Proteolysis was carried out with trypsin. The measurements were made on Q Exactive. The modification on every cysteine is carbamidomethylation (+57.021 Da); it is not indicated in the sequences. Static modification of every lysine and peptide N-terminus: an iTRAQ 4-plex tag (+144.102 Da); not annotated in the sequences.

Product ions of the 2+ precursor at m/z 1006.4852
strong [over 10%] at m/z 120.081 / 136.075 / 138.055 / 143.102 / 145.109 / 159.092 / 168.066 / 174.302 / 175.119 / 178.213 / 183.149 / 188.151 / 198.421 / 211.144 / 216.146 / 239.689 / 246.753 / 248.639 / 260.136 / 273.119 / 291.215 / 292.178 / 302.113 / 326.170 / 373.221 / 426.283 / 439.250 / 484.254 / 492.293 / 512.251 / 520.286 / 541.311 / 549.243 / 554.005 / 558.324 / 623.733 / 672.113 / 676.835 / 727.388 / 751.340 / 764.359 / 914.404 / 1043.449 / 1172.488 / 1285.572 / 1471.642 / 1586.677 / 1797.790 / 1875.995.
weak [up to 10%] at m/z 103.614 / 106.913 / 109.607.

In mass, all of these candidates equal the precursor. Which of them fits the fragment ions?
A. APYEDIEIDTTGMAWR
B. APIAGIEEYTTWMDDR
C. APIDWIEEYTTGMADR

C
Looking at matched b and y ions, we get 2 for A, 4 for B and 13 for C.

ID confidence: 99%
What each peak is: 175.119 -> y1, 549.243 -> y5, 751.340 -> y7, 914.404 -> y8, 1043.449 -> y9, 1172.488 -> y10, 1285.572 -> y11, 1471.642 -> y12, 1586.677 -> y13, 216.146 -> b1, 426.283 -> b3, 541.311 -> b4, 727.388 -> b5, 273.119 -> y2-NH3, 188.151 -> a1, 183.149 -> internal PI-CO, 211.144 -> internal PI, 302.113 -> internal DW, 326.170 -> internal PID, 512.251 -> internal PIDW, 136.075 -> Y immonium, 159.092 -> W immonium, 145.109 -> whole tag